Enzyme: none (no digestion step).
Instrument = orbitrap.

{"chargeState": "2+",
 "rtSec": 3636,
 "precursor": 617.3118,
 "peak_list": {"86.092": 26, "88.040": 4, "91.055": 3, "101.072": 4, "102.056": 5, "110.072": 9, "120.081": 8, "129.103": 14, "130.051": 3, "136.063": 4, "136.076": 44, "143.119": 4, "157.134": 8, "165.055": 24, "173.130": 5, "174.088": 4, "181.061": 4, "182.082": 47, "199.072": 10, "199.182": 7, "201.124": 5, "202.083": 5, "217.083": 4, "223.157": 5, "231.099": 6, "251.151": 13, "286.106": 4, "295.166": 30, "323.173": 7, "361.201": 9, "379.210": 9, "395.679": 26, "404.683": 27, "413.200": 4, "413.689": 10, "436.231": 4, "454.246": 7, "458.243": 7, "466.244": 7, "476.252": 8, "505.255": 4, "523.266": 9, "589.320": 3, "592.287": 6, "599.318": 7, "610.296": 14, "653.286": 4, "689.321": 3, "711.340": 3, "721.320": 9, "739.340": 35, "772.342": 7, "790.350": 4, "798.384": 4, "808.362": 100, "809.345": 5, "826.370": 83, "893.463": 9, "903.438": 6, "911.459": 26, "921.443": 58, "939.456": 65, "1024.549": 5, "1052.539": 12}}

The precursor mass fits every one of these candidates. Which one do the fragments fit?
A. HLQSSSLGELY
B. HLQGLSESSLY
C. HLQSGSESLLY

C
Compare the matched b and y ions: 7 for A, 8 for B and 12 for C.

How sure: 99%
Peak identities: {"y1+": 182.082, "y2+": 295.166, "b2+": 251.151, "b3+": 379.210, "b4+": 466.244, "b5+": 523.266, "b6+": 610.296, "b7+": 739.340, "b8+": 826.370, "b8++": 413.689, "b9+": 939.456, "b10+": 1052.539, "b3-H2O+": 361.201, "b5-H2O+": 505.255, "b6-H2O+": 592.287, "b8-H2O+": 808.362, "b8-NH3+": 809.345, "b8-H2O++": 404.683, "b9-H2O+": 921.443, "a2+": 223.157, "a7+": 711.340, "a9+": 911.459, "a10+": 1024.549, "internal-SL-CO": 173.130, "internal-SE-H2O": 199.072, "internal-SL": 201.124, "internal-SE": 217.083, "Q immonium": 101.072, "E immonium": 102.056, "H immonium": 110.072, "Y immonium": 136.076}